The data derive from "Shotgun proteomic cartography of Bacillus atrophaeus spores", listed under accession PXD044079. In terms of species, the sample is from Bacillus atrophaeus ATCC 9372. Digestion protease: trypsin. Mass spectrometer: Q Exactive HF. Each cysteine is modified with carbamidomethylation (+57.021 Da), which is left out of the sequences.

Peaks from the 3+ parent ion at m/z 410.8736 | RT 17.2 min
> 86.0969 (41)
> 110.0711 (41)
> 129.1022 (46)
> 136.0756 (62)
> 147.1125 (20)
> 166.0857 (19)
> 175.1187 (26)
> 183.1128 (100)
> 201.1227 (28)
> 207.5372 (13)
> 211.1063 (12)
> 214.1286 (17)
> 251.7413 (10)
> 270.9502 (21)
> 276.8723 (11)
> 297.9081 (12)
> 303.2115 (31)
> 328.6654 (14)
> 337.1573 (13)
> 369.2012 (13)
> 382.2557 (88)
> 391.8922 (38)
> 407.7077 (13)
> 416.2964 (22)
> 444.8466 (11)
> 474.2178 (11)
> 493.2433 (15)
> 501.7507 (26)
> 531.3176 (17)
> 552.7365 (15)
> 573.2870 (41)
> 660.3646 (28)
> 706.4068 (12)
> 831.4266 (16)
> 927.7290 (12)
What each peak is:
147.1125 → y1
303.2115 → y2
416.2964 → y3
531.3176 → y4
831.4266 → y7
501.7507 → y9 2+
129.1022 → y1-H2O
407.7077 → y7-NH3 2+
493.2433 → y9-NH3 2+
211.1063 → b2-H2O
201.1227 → a2
86.0969 → imm(L/I)
Sequence: EVGNDNADIRK
Confidence in the match: very high
Modified residues: none | Theoretical neutral mass: 1229.6000 Da | Share of listed intensity explained: 31% | Precursor neutral mass: 1229.599 Da
Probably mixed in: HAQHVTEAALR [z=3] - y1 175.1187, b3 337.1573, b4 474.2178, b5 573.2870, y6 660.3646